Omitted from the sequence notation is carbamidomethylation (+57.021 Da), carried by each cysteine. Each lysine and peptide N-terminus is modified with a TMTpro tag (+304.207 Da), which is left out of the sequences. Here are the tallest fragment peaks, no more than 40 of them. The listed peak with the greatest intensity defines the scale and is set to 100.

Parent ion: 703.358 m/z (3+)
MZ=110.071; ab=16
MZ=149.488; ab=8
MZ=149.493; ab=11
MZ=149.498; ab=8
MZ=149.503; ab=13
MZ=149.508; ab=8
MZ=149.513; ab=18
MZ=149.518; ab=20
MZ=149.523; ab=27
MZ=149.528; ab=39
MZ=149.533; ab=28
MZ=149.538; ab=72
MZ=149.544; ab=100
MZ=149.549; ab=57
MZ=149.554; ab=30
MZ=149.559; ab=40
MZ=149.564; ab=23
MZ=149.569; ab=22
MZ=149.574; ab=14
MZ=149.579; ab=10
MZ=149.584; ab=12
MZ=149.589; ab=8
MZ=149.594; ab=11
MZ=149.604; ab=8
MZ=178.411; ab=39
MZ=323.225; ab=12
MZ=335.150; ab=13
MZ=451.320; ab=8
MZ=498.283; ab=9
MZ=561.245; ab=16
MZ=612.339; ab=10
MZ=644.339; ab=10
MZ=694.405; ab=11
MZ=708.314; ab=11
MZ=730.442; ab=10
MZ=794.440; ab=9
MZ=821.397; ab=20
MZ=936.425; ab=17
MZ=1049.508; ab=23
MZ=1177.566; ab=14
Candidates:
#1 M(ox)QLTHQLDLFPECR 0.99
PTMs: oxidation on M1 | Formula: C85[13C]7H147N23[15N]2O27S2 | Calculated monoisotopic mass: 2107.0515 Da | Intensity explained: 19% | Bonds covered: 8 of 13 | Protein match: EKC/KEOPS complex subunit TPRKB (TPRKB, Q9Y3C4) | Protein positions: 1-14 | Order taken from the database: M1-T4, P11-E12, C13-R14
Marked peaks: immonium H = 110.071; y2 = 335.150; y4 = 561.245; b8++ = 644.339; y5 = 708.314; b4-CH4SO = 730.442; b4 = 794.440; y6 = 821.397; y7 = 936.425; y8 = 1049.508; y9 = 1177.566

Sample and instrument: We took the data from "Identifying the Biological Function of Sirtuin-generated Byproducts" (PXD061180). Sampled organism(s): Homo sapiens. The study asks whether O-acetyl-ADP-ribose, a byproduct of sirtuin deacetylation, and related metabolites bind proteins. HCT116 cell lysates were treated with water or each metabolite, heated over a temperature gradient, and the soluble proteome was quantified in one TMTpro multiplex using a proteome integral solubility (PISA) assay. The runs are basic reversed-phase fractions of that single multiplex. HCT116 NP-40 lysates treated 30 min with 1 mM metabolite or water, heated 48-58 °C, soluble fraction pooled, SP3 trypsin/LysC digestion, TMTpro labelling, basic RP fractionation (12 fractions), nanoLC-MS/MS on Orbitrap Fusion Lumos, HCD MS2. Sample details: strain: HCT116; material: cell lysate; extract: soluble fraction after 48-58 °C heat gradient; multiplexed treatments: water control, O-acetyl-ADP-ribose, ADP-ribose, nicotinamide, NAD, AMP (1 mM each). Digest: trypsin. Spectra were recorded on Orbitrap Fusion Lumos using HCD fragmentation.